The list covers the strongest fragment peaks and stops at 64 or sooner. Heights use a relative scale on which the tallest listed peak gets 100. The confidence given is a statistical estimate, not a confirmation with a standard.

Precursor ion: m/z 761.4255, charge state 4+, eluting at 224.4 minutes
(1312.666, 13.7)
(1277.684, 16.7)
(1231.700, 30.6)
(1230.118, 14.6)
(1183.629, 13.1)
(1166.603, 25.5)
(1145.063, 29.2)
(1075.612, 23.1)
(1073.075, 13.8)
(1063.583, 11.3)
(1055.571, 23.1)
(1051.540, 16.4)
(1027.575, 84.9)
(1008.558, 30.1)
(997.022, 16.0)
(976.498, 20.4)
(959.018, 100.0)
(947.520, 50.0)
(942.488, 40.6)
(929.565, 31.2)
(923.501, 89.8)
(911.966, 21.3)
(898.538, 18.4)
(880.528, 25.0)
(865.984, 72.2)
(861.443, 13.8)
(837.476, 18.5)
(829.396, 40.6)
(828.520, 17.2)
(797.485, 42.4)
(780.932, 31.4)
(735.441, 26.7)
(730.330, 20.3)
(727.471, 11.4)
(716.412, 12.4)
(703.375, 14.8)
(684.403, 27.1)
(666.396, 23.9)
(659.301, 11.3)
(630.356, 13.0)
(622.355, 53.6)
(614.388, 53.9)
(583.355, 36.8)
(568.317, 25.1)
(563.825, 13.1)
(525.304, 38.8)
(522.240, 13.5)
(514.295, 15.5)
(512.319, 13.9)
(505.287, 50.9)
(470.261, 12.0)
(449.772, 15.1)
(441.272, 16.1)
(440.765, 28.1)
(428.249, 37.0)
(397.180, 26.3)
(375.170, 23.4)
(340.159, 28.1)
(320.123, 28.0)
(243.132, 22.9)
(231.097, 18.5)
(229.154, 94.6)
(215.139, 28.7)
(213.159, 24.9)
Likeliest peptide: KLQAAATLTEVAN(+0.98)GIESLGVKPDLPPPPSK (99%)
Mods: deamidation on N13 | Formula: C136H228N34O44 | Theoretical neutral mass: 3041.6649 Da | Error: +2.6 ppm | Protein: Host cell factor 1 (HCFC1, P51610) | Residues whose order the peaks leave open: K1-A5, S17-L18, G19-V20, P22-D23, P27-K30
Identified fragments:
428.249  y4
525.304  y5
622.355  y6
735.441  y7
947.520  y9
1075.612  y10
1231.700  y12
716.412  y14++
780.932  y15++
837.476  y16++
865.984  y17++
923.501  y18++
959.018  y19++
1008.558  y20++
1073.075  y21++
512.319  b5
583.355  b6
684.403  b7
797.485  b8
898.538  b9
449.772  b9++
1027.575  b10
514.295  b10++
563.825  b11++
666.396  b7-H2O
880.528  b9-H2O
440.765  b9-H2O++
505.287  b10-H2O++
215.139  int(TL)
231.097  int(TE)
243.132  int(IE)

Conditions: Sample origin: Homo sapiens. Conditions of this sample: material: peripheral blood mononuclear cell nuclear extract; treatment: none (nuclear proteome); extract: nuclear extract, FASP digest; method: label-free, SAX fractionation; fraction: SAX pH 6. Ions fragmented via HCD.